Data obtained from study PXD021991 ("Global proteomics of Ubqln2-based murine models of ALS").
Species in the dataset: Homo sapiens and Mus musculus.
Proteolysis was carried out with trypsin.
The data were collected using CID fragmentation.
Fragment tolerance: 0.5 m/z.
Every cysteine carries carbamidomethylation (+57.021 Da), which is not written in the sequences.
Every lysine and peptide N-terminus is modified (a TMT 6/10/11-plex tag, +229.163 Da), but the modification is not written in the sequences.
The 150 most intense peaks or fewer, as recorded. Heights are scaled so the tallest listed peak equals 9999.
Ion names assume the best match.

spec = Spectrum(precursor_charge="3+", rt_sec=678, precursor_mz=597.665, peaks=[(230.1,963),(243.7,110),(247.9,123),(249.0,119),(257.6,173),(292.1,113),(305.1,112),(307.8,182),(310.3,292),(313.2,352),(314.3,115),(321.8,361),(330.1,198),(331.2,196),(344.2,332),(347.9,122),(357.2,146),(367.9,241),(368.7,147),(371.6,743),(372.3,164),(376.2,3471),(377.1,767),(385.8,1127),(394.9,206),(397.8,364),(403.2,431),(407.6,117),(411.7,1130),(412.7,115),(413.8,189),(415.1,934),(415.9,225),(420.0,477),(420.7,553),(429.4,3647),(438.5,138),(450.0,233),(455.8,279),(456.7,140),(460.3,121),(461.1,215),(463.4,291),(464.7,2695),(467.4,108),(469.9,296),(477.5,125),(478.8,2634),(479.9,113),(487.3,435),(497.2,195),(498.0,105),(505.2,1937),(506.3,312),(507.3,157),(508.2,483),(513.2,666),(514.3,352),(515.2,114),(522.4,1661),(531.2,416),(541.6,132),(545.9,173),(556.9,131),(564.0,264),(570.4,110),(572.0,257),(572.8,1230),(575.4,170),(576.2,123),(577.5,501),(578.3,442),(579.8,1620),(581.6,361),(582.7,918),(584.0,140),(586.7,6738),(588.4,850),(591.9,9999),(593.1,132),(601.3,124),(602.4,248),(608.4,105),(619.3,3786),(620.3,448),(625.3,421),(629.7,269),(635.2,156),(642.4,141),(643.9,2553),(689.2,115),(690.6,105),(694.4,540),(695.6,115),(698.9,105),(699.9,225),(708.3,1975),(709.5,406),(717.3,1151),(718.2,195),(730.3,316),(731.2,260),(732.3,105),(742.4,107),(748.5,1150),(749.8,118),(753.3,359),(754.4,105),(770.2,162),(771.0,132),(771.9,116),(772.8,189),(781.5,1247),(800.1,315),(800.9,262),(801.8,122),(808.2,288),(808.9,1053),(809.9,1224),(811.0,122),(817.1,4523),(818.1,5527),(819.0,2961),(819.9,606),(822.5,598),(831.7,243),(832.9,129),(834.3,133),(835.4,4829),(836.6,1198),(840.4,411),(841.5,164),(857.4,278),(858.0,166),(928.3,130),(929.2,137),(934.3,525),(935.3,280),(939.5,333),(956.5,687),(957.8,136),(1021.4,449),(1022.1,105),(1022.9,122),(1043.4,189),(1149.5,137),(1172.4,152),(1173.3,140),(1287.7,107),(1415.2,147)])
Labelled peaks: 376.2 -> y1 +K, 505.2 -> y2 +E, 619.3 -> y3 +N, 748.5 -> y4 +E, 835.4 -> y5 +S, 1021.4 -> y7 +SV, 385.8 -> b4(2+), 857.4 -> b5 +S, 429.4 -> b5(2+), 956.5 -> b6 +V, 478.8 -> b6(2+), 522.4 -> b7(2+) +S, 586.7 -> b8(2+) +E, 643.9 -> b9(2+) +N, 708.3 -> b10(2+) +E, 625.3 -> b3-NH3, 753.3 -> b4-NH3, 840.4 -> b5-NH3, 939.5 -> b6-NH3, 591.9 -> p-H2O(3+), 377.1 -> y1 M+1, 506.3 -> y2 M+1, 620.3 -> y3 M+1, 754.4 -> b4-NH3 M+1, 841.5 -> b5-NH3 M+1
Top candidate: RQQQSVSENEK (near certain)
Mods: only the fixed ones
Elemental formula: C68[13C]8H129N21[15N]2O26
Share of listed intensity explained: 48%
Source protein: Apoptosis-stimulating of p53 protein 1 (Ppp1r13b, Q62415)
Species: Mus musculus
Neutral mass: 1789.973 Da
Order taken from the database: R1-Q4